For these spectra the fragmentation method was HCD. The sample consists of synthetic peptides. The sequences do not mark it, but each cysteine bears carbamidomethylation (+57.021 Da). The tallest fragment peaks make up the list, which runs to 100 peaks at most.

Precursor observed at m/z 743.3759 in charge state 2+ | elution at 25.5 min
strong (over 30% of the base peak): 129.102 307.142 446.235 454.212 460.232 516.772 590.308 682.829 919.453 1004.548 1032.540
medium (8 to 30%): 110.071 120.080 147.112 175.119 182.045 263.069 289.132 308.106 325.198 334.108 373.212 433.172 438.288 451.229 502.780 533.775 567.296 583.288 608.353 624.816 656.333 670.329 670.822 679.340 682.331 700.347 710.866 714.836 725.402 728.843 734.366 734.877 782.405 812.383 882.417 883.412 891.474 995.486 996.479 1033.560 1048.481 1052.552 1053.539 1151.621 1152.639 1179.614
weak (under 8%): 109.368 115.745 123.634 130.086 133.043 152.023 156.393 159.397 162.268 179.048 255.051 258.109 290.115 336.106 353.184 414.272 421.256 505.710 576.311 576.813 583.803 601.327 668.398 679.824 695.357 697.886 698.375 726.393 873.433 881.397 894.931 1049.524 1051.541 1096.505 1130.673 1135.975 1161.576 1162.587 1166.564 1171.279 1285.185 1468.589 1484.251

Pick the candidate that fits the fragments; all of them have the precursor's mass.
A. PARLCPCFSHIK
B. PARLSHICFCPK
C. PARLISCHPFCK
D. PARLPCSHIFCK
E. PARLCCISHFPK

D
For the b and y ions, the match counts are 7 for A, 6 for B, 12 for C, 17 for D and 6 for E.

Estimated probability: 99%
Interpreted peaks:
ion	m/z
y1 +K	147.112
y2 +C	307.142
y3 +F	454.212
y4 +I	567.296
y8	1048.481
y9 +L	1161.576
b3 +PAR	325.198
b4 +L	438.288
b6 +PC	695.357
b7 +S	782.405
b8 +H	919.453
b8++	460.232
b9 +I	1032.540
b9++	516.772
b10 +F	1179.614
b10++	590.308
b11++ +C	670.329
y1-H2O	129.102
y1-NH3	130.086
y2-H2O	289.132
y2-NH3	290.115
b4-NH3	421.256
b8-H2O++	451.229
b10-NH3	1162.587
a9	1004.548
a10	1151.621
precursor-H2O++	734.366
precursor-NH3++	734.877
int. FC	308.106
imm. H	110.071
imm. F	120.080
imm. C(cam)	133.043